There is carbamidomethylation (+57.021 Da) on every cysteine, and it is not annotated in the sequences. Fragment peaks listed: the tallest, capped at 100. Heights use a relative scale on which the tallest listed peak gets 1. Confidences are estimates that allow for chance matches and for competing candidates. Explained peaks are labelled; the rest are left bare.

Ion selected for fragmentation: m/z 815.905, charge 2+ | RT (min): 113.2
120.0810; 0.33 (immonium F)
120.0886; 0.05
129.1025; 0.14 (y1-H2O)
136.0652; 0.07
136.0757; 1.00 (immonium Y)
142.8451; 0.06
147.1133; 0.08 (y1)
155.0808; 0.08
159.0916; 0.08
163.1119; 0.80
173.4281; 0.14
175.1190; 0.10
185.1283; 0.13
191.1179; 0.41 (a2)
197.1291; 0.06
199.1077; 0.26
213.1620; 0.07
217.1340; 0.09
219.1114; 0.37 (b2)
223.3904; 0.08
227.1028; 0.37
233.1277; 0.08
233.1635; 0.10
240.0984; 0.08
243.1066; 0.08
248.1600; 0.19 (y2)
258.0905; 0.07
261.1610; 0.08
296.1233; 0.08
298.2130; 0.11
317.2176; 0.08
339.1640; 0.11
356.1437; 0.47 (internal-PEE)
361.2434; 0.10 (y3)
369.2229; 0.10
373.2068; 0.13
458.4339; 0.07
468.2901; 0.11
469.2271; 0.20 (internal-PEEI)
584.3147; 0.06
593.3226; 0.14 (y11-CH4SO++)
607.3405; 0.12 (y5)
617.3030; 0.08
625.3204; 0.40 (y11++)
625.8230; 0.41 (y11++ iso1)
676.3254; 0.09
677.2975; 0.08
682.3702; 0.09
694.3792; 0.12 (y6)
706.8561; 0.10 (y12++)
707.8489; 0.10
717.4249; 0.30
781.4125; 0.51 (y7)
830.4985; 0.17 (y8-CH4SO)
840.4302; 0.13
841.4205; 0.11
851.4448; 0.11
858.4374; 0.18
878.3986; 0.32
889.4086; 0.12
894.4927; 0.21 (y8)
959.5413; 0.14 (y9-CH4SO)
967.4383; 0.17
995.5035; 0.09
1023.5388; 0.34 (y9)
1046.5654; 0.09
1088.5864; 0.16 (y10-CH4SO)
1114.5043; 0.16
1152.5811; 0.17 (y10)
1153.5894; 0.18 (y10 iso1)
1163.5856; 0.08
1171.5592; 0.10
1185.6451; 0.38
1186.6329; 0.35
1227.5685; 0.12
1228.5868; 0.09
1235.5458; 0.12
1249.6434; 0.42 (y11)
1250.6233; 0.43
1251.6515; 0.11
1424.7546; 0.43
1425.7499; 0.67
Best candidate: AFYPEEISSM(+15.99)VLTK (prob. 99%)
Mods: oxidation on M10
Theoretical neutral mass: 1629.7960 Da
Matched intensity: 44%
Bond coverage: 11 of 13
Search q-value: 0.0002
Residues whose order the peaks leave open: A1-F2, M10-V11

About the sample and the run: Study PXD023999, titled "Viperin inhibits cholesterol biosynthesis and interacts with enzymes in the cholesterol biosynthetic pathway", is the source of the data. Species: Homo sapiens. Sample details: strain: HEK293T; material: cells; genotype: 3x-FLAG empty vector; treatment: anti-FLAG pull-down; extract: anti-FLAG immunoprecipitation. Proteolysis was carried out with trypsin. Setup: Orbitrap Fusion, HCD.